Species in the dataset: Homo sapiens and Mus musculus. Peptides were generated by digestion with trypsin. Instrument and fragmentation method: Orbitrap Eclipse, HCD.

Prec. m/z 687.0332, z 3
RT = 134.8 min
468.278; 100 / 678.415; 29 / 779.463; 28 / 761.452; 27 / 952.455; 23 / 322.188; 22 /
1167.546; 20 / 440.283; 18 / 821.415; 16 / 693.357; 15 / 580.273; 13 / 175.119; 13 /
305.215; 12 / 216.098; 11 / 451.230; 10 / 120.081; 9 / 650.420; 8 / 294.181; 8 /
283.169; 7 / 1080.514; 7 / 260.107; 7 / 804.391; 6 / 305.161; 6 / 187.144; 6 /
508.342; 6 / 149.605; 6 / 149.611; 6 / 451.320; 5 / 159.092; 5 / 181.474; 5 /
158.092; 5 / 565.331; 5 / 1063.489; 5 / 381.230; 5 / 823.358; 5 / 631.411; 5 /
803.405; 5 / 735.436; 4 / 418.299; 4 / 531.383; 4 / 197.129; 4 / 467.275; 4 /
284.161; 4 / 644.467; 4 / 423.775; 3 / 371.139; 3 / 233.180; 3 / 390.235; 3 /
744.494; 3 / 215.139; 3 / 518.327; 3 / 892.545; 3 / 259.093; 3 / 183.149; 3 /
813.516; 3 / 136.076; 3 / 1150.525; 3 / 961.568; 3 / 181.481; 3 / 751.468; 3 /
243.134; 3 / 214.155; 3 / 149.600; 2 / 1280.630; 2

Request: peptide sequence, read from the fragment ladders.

Given a precursor m/z of 687.0332 and a charge of 3+, the neutral mass equals 2058.078 Da.

With water plus a proton (19.018) as the starting point, the y ladder from the C-terminus reads:
y1 175.119: +156.101 = R
y2 322.188: +147.069 = F
y3 451.230: +129.042 = E
y4 580.273: +129.043 = E
y5 693.357: +113.084 = L/I
y6 821.415: +128.058 = Q
y7 952.455: +131.040 = M
y8 1080.514: +128.059 = Q
y9 1167.546: +87.032 = S
y10 1280.630: +113.084 = L/I
Remaining mass between the last y ion and MH+: 778.46 = a gap, left open

Series: b; read from: N-terminus; start: a proton (1.007):
b1 468.278: +467.271 = Y with the terminal +304.21
b2 565.331: +97.053 = P
b3 678.415: +113.084 = L/I
b4 779.463: +101.048 = T
b5 892.545: +113.082 = L/I

Result: [+304.2071]-YPLTISQMQIEEFR, 2058.078 Da (calculated). The mass differences alone cannot distinguish L from I.

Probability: 99%
Assignments: 120.081 -> immonium F, 136.076 -> immonium Y, 158.092 -> y1-NH3, 175.119 -> y1, 187.144 -> internal LT-CO, 197.129 -> internal LT-H2O, 215.139 -> internal LT, 216.098 -> internal SQ, 243.134 -> internal IE, 259.093 -> internal EE, 260.107 -> internal QM, 305.161 -> y2-NH3, 305.215 -> cleaved tag, 322.188 -> y2, 440.283 -> a1, 451.230 -> y3, 468.278 -> b1, 565.331 -> b2, 580.273 -> y4, 650.420 -> a3, 678.415 -> b3, 693.357 -> y5, 751.468 -> a4, 761.452 -> b4-H2O, 779.463 -> b4, 803.405 -> y6-H2O, 804.391 -> y6-NH3, 821.415 -> y6, 892.545 -> b5, 952.455 -> y7, 961.568 -> b6-H2O, 1063.489 -> y8-NH3, 1080.514 -> y8, 1150.525 -> y9-NH3, 1167.546 -> y9, 1280.630 -> y10